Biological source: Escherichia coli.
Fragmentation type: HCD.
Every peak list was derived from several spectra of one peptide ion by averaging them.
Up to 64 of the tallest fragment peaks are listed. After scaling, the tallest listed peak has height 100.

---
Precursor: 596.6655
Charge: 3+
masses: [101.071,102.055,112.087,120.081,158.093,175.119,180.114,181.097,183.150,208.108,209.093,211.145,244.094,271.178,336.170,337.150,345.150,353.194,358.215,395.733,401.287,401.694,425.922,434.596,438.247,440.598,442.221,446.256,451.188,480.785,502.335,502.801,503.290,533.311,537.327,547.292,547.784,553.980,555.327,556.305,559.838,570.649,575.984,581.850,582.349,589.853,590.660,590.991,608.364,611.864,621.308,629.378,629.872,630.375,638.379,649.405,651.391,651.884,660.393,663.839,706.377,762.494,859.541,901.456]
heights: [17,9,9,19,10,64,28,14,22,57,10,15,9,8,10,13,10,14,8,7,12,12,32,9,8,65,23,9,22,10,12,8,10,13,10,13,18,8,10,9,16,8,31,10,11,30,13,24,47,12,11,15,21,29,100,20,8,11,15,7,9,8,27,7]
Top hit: QPQDPLLVPLFTLIR with a potassium ion in place of a proton (+37.956 Da) (unlocalised)
Confidence: strong, 90%
Protein match: Chaperone protein YcdY (ycdY, P75915)
Peaks accounted for: 175.119 (y1), 208.108 (b2-H2O), 859.541 (y7), 590.991 (p-NH3+++), 649.405 (y5), 120.081 (Imm-F), 101.071 (a1), 337.150 (b3-NH3), 590.660 (p-H2O+++), 401.287 (y3), 502.335 (y4), 336.170 (b3-H2O), 158.093 (y1-NH3), 209.093 (b2-NH3), 112.087 (Imm-R-NH3), 762.494 (y6), 358.215 (internal PLF), 553.980 (y14+++), 271.178 (y2-NH3)